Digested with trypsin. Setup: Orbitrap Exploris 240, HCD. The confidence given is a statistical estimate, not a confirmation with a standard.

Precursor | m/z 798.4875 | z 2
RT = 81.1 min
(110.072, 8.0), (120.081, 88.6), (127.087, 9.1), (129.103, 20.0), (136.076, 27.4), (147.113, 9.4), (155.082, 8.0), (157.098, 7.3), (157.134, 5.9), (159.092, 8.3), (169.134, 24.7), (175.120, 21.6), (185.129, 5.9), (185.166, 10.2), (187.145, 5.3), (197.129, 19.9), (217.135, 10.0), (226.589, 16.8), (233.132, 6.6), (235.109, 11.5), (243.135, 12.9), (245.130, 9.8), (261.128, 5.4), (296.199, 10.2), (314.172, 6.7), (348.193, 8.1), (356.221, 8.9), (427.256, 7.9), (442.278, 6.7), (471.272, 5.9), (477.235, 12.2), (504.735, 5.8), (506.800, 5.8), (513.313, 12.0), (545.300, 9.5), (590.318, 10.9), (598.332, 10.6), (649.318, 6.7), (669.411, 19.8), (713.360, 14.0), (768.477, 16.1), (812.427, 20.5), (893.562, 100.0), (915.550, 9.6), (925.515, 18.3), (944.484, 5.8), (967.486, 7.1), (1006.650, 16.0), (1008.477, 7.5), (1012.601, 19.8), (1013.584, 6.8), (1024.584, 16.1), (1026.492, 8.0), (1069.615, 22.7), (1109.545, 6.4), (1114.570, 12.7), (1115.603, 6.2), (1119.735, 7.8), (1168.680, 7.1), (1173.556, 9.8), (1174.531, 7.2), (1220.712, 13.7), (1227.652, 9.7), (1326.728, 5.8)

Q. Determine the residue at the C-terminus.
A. R = arginine.

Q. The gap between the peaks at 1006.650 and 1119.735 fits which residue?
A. Observed 113.085, residue mass 113.084, matched to leucine or isoleucine (L/I).

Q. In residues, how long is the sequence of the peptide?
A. Length: 14 residues.

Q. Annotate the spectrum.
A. 175.120 y1; 471.272 y4; 893.562 y8; 1006.650 y9; 1119.735 y10; 235.109 b2; 348.193 b3; 477.235 b4; 590.318 b5; 1012.601 b9; 314.172 ALE internal; 356.221 LEL internal; 427.256 ALEL internal; 136.076 immonium Y

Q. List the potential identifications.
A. YALELLPVILPQAR
Estimated confidence: 0.99

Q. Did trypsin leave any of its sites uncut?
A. No missed sites.

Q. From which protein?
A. Protein ILITYHIA (ILA, F4I893), residues 402 to 415 (shared; other genes: 3).